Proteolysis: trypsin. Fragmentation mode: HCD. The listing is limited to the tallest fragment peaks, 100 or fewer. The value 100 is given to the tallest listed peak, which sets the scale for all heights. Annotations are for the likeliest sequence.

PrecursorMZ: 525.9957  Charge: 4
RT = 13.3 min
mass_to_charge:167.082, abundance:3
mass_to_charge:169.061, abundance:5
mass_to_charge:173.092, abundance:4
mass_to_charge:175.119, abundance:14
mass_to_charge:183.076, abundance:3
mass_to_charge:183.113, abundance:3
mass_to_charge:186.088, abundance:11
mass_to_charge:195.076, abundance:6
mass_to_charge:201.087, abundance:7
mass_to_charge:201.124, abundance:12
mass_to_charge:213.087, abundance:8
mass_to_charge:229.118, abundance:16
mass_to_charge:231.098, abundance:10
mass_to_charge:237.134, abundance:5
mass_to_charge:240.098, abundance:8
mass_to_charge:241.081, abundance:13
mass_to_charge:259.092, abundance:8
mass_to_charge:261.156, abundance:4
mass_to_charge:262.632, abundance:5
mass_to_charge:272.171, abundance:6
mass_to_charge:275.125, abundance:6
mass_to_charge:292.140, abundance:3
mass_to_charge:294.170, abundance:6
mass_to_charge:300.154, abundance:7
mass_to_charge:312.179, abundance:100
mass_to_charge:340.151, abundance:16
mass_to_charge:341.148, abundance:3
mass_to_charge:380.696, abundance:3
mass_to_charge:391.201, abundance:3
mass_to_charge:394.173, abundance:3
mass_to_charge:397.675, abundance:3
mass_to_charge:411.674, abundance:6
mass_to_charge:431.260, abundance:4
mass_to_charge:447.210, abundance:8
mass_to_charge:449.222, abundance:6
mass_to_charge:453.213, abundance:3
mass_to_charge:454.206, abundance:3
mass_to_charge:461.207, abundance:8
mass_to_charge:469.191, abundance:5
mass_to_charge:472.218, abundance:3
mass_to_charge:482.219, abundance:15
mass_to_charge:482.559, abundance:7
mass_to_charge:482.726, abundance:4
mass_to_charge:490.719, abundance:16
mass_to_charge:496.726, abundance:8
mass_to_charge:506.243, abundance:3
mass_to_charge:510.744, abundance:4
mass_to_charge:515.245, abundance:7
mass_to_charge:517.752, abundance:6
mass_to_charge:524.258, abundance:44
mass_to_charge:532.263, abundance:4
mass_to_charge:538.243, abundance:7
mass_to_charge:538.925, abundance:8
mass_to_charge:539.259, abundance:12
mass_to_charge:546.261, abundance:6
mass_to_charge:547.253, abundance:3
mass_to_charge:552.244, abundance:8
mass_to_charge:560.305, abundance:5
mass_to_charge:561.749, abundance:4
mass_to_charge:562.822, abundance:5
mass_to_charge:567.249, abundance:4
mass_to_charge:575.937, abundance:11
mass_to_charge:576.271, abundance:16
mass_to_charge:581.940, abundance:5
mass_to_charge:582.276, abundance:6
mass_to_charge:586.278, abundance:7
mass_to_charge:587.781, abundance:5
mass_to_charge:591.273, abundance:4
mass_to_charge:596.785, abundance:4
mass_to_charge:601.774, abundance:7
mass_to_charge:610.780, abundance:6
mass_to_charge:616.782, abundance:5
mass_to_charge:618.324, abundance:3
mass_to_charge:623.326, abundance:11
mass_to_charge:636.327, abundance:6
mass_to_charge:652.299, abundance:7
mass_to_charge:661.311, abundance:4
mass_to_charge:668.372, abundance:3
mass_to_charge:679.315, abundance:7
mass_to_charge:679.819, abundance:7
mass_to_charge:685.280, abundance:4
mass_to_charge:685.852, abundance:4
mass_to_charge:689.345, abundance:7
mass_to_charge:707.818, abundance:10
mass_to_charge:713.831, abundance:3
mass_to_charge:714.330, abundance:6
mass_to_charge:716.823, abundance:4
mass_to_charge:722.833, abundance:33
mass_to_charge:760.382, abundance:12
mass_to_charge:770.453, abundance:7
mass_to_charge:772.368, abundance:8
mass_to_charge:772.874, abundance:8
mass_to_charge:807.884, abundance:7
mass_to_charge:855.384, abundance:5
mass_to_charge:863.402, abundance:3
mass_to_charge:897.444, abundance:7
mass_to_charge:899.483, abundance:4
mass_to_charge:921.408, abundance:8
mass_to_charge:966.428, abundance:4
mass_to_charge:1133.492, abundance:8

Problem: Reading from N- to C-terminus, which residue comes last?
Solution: Arginine (R)

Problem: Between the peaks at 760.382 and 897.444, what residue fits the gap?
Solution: Observed difference: 137.062. Matching residue: histidine (H). Residue mass: 137.059.

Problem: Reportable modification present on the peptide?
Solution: No modification to report.

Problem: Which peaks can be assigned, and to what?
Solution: 173.092 (int(EA-CO)), 175.119 (y1), 183.076 (int(EA-H2O)), 201.087 (int(EA)), 201.124 (int(EV-CO)), 213.087 (int(PD)), 229.118 (int(EV)), 231.098 (a2), 237.134 (int(HV)), 241.081 (b2-H2O), 259.092 (b2), 262.632 (y4++), 275.125 (int(HH)), 300.154 (int(VEA)), 312.179 (y2), 340.151 (b3-H2O), 380.696 (y6++), 449.222 (y7++), 453.213 (y11+++), 469.191 (b4-H2O), 482.219 (y12+++), 506.243 (y4-H2O), 515.245 (y13+++), 517.752 (y8++), 524.258 (y4), 538.925 (y14+++), 539.259 (y14+++ M+1), 581.940 (y15+++), 582.276 (y15+++ M+1), 586.278 (y9++), 623.326 (y5), 679.315 (y11++), 679.819 (y11++ M+1), 713.831 (y12-H2O++), 714.330 (y12-H2O++ M+1), 722.833 (y12++), 760.382 (y6), 772.368 (y13++), 772.874 (y13++ M+1), 807.884 (y14++), 863.402 (y15-H2O++), 897.444 (y7)

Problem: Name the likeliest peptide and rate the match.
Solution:
1) EEVEAVSGEHHHHVPDHR (99%)

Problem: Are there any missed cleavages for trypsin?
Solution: No site was missed.